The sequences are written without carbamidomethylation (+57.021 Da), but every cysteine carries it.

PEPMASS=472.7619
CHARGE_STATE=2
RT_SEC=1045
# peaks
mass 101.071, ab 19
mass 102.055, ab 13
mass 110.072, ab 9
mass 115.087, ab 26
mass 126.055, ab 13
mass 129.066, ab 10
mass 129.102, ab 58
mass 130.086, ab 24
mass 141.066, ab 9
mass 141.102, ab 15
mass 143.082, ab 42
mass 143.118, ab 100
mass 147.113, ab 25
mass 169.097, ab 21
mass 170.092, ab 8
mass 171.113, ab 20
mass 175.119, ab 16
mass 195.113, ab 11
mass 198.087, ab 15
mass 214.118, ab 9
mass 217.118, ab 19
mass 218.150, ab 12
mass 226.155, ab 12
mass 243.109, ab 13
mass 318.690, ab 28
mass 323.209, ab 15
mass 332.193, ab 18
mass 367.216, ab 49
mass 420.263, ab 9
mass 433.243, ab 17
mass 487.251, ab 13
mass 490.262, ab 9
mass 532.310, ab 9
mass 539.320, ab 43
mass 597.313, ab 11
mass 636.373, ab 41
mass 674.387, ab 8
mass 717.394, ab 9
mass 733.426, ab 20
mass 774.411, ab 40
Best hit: GIGGGAVTNAK
Confidence in the match: very high, 99%
Mods: none | Elemental formula: C39H69N13O14 | Theoretical neutral mass: 943.5087 Da | Precursor error: +0.6 ppm | Bond coverage: 7 of 10 | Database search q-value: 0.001 | From protein: peptidylprolyl isomerase (D9Q98_005486, A0A9D4TM31) | Observed mass: 943.509 Da
Fragment annotation:
y1: 147.113
y2: 218.150
y3: 332.193
y4: 433.243
y5: 532.310
y8: 717.394
y9: 774.411
b2: 171.113
y1-H2O: 129.102
y1-NH3: 130.086
a2: 143.118
int. GGGA: 243.109

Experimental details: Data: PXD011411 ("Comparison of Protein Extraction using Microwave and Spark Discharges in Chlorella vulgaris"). Species: Chlorella vulgaris. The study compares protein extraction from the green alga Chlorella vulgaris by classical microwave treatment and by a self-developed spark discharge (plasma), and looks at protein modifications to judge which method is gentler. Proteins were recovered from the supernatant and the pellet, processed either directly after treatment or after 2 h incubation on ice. Conditions of this sample: material: whole cells; treatment: spark discharge; extract: pellet; time: directly processed. For digestion, trypsin was used. The spectra come from Q Exactive, and fragmentation was by HCD.